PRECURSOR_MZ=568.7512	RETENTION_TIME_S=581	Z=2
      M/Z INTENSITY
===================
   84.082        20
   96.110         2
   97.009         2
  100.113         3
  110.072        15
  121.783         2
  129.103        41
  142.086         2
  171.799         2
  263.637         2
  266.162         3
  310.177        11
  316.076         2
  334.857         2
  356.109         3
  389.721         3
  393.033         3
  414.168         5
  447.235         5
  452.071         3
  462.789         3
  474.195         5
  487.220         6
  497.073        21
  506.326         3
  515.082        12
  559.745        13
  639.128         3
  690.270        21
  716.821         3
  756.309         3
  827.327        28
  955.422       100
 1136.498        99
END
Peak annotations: 310.177 is y2 +KY; 447.235 is y3 +H; 474.195 is b4; 690.270 is b6 +SE; 827.327 is b7 +H; 414.168 is b7++; 955.422 is b8 +K; 559.745 is p-H2O++; 1136.498 is p; 266.162 is int(HK); 84.082 is imm. K-NH3; 110.072 is imm. H
Interpretation: RSDDSEHKY
Chance of being right: 99%
Modifications: none
Mass error: -1.4 ppm
Share of listed intensity explained: 72%
Bonds covered: 4 of 8
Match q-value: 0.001
From protein: Protein O-mannosyl-transferase 1 (POMT1, Q9Y6A1)
Position in protein: 557-565
Neutral mass: 1135.488 Da
Order not shown by the fragments: R1-D4, S5-E6

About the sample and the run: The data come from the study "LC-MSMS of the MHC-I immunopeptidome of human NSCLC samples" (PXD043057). Organism: Homo sapiens. Experimental condition: material: lung tumor tissue; clinical group: non-small cell lung carcinoma; extract: MHC class I immunoprecipitation (W6/32), eluted peptides. Take into account that no protease digestion was applied to these peptides. Instrument used: orbitrap.